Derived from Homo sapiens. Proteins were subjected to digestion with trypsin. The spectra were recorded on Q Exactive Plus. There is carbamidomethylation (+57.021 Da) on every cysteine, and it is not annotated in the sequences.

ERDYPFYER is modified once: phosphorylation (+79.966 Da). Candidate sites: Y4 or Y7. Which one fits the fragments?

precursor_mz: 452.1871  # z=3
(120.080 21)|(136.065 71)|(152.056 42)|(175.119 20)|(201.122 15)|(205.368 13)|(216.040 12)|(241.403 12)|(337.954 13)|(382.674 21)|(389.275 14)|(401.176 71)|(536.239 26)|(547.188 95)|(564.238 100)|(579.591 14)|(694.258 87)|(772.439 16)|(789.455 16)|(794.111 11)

Ion(s) y3+ at 547.188, b4+ at 564.238 and y4+ at 694.258: match for Y7, no match for Y4. The position is Y7, as in ERDYPFY(ph)ER.

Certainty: 0.99
Matched peaks: 175.12 y1+ +R | 547.19 y3+ +Y(ph)E | 694.26 y4+ +F | 401.18 b3+ +ERD | 564.24 b4+ +Y | 120.08 immonium F | 216.04 immonium Y(ph)